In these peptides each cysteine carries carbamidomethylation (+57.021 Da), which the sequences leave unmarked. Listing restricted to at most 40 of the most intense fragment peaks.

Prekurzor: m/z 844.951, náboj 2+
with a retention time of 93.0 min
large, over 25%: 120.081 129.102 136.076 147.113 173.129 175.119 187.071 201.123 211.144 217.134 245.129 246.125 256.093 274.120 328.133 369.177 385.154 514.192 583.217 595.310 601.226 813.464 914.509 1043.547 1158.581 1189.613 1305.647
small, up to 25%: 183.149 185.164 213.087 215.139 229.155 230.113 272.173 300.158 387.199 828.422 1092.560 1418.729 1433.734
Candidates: {"AALPFPDEADLAFLAK": "90%"}
Mods: none | Formula: C80H121N17O23 | Monoisotopic mass: 1687.8821 Da | Cleavages seen: 4 of 15 | Neutral mass: 1687.887 Da
Matched peaks:
- y11, 1189.61
- imm. F, 120.08
- y11(2+), 595.31
- y2-NH3, 201.12
- y1-H2O, 129.10
- y1, 147.11
- y13, 1433.73
- y10, 1092.56

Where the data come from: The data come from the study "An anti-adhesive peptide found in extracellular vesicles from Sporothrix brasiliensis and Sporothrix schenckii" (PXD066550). Source species: Sporothrix sp. Proteins were subjected to digestion with trypsin. Note that the data were acquired on Orbitrap Exploris 480 with HCD fragmentation.